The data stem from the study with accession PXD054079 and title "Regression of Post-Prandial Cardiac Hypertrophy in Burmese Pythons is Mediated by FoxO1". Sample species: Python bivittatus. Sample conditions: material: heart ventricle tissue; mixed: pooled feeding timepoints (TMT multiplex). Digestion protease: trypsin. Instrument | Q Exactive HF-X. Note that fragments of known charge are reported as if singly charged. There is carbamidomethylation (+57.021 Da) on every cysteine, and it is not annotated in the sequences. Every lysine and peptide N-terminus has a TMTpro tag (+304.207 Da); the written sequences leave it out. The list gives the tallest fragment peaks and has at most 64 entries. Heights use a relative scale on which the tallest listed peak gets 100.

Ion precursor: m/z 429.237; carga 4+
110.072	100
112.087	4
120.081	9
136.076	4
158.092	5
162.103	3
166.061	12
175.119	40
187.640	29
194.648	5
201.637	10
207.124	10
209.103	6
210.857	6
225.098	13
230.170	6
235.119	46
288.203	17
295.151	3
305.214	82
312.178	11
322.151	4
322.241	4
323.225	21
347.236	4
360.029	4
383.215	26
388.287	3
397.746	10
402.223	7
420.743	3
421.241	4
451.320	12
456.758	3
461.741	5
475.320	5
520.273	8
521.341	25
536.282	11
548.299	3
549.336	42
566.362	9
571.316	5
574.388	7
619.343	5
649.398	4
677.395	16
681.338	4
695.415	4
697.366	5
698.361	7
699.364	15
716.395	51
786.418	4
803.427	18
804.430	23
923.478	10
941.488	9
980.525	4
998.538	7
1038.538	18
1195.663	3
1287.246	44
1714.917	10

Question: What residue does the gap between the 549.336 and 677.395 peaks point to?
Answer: The step is 128.059; glutamine (Q) has residue mass 128.059 and matches it.

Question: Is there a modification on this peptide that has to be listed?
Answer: No, nothing to report.

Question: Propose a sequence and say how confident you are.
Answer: PFQPHSPVHAHR (confident, 99%)

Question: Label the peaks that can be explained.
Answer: 110.07 -> Imm-H, 112.09 -> Imm-R-NH3, 120.08 -> Imm-F, 158.09 -> y1-NH3+, 175.12 -> y1+, 207.12 -> internal PH-CO, 209.10 -> internal HA, 225.10 -> internal HS, 235.12 -> internal PH, 295.15 -> y2-NH3+, 305.21 -> intact tag, 312.18 -> y2+, 322.15 -> internal PHS, 383.22 -> y3+, 461.74 -> y8-H2O++, 520.27 -> y4+, 521.34 -> a2+, 548.30 -> b7++, 549.34 -> b2+, 619.34 -> y5+, 649.40 -> a3+, 677.40 -> b3+, 699.36 -> y6-NH3+, 716.40 -> y6+, 803.43 -> y7+, 980.53 -> b6-H2O+, 998.54 -> b6+

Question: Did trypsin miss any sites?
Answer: No.